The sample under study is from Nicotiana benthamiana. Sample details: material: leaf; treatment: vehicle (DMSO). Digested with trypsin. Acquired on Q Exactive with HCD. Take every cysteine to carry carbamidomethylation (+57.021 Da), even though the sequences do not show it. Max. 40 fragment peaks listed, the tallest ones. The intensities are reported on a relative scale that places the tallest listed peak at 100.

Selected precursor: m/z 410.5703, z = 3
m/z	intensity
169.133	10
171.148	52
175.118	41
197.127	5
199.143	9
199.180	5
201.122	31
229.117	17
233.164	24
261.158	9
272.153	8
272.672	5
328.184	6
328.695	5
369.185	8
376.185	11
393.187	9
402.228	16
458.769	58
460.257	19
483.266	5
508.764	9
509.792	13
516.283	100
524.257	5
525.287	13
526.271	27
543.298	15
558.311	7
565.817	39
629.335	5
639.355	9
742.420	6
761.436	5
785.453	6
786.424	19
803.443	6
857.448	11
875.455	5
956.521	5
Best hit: VVDIFIPRDR
Confidence: near certain
PTMs: none | Calculated monoisotopic mass: 1228.6928 Da | Error: -3.0 ppm | Explained intensity: 80% | Residues whose order the peaks leave open: P7-D9
Explained peaks: 516.283: y(8)^2, 458.769: y(7)^2, 171.148: a(2), 175.118: y(1), 565.817: y(9)^2, 201.122: int. DI-CO, 526.271: y(4)-NH3, 233.164: int. IF-CO, 786.424: y(6)-NH3, 229.117: int. DI, 402.228: y(6)^2, 543.298: y(4), 525.287: y(4)-H2O, 376.185: int. DIF, 199.143: b(2), 261.158: int. IF, 639.355: y(5)-NH3, 272.153: y(4)^2, 369.185: int. PRD, 328.184: int. VDI, 803.443: y(6), 328.695: y(5)^2